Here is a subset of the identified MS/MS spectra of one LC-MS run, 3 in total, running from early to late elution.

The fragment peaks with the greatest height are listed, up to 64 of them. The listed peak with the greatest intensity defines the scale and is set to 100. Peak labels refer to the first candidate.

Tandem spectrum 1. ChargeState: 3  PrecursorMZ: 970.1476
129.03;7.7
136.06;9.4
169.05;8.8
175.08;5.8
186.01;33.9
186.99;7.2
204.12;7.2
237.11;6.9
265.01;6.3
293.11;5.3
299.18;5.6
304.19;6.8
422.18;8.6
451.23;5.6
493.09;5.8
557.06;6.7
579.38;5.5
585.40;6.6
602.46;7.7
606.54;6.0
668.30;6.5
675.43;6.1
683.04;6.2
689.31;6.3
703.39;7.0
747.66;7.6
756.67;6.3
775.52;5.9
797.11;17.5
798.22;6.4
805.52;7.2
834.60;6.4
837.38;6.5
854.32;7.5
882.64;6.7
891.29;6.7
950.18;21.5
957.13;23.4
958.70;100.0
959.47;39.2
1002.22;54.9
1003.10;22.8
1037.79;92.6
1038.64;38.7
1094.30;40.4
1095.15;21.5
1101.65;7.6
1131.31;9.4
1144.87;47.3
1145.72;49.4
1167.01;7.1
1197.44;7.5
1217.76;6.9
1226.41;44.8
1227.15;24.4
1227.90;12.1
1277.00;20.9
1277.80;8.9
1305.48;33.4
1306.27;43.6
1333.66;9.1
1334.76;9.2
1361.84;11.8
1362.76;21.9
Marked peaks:
y(1) 175.08
y(13)++ 675.43
y(15)++ 797.11
y(18)++ 958.70
y(19)++ 1002.22
y(20)++ 1037.79
y(21)++ 1094.30
y(22)++ 1144.87
y(23)++ 1226.41
y(24)++ 1277.00
y(25)++ 1305.48
y(26)++ 1361.84
b(2) 186.01
b(3) 299.18
b(8) 834.60
b(2)-NH3 169.05
b(7)-H2O 703.39
Y immonium 136.06
Sequences that fit:
1. GQLGTYTIASPPERSPSGSAFGSQENLR at M+1	0.90
Taxon: Homo sapiens | Residues whose order the peaks leave open: G1-Q2, P11-E13, R14-S15, P16-L27

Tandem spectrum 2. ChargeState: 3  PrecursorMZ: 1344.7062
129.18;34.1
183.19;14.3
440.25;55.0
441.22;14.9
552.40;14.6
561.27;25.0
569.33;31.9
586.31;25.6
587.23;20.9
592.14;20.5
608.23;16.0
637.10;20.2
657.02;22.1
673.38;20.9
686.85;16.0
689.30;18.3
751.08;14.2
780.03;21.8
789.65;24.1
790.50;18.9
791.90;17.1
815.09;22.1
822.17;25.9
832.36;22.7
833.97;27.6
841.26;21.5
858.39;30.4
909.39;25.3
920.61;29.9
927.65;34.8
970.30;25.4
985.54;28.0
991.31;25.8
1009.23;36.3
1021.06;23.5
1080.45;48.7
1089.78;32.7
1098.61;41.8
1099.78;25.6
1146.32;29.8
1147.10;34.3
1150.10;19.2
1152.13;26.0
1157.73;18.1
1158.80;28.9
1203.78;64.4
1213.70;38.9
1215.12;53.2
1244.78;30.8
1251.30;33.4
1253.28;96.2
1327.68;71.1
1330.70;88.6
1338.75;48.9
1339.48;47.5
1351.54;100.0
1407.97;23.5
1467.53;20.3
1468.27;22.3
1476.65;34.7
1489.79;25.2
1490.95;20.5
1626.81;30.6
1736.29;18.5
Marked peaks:
y(4) 440.25
y(5) 569.33
y(10) 1098.61
y(11) 1213.70
y(13) 1489.79
y(14) 1626.81
y(18)++ 1089.78
y(23)++ 1351.54
y(24)++ 1407.97
y(25)++ 1476.65
y(29)++ 1736.29
y(29)+++ 1157.73
y(31)+++ 1215.12
b(5) 561.27
b(6) 689.30
b(9) 1080.45
b(11) 1330.70
b(16)++ 927.65
b(24)++ or y(25)-H2O++ 1467.53
prec-H2O+++ 1338.75
y(4) isotope 441.22
y(10) isotope 1099.78
y(13) isotope 1490.95
Sequences that fit:
1. FKIGDQEFDHLPALLEFYKIHYLDTTTLIEPAPR at M+1	0.90
Taxon: Homo sapiens | Residues whose order the peaks leave open: F1-I3, G4-D5, E7-D9, P12-E16, F17-I20, Y22-L23, T25-I29, P31-R34

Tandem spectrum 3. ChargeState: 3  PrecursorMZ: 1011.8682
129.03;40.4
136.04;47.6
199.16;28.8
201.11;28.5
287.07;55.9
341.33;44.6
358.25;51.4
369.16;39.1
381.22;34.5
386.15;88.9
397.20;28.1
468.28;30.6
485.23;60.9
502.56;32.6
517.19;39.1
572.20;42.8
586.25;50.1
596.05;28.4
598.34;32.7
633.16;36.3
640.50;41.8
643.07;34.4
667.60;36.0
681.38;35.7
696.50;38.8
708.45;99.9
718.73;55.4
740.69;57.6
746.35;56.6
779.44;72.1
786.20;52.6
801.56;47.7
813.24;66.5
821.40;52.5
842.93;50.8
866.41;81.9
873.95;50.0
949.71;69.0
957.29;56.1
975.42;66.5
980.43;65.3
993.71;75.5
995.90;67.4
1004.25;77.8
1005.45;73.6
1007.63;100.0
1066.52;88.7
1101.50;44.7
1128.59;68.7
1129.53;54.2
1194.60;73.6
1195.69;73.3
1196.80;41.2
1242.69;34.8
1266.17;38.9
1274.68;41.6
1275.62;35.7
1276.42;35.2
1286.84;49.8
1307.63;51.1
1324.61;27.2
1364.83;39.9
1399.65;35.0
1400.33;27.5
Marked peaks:
y(3) 397.20
y(3)++ 199.16
y(6) 708.45
y(7) 779.44
y(8) 866.41
y(10) 1066.52
y(12) 1194.60
y(13) 1307.63
y(24)++ 1274.68
y(25)++ 1324.61
b(3) 287.07
b(4) 386.15
b(5) 485.23
b(7) 681.38
Y immonium 136.04
Sequences that fit:
1. DNGVVPVVKELM[Oxidation]GEEILGASLSAPLTSYK at M+1	0.90
Taxon: Homo sapiens | Residues whose order the peaks leave open: D1-G3, P6-V7, V8-I16, G18-A19, S20-L21, P24-T26, S27-K29

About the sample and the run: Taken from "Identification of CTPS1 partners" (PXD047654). The sample was sourced from Homo sapiens. Conditions of this sample: strain: HEK293T; material: cells; extract: GFP-Trap immunoprecipitate, on-bead tryptic digest. Digest: trypsin. Tandem mass spectra were obtained on Orbitrap Fusion by means of HCD fragmentation. Fragments were measured at unit resolution, so match them within 0.5 m/z.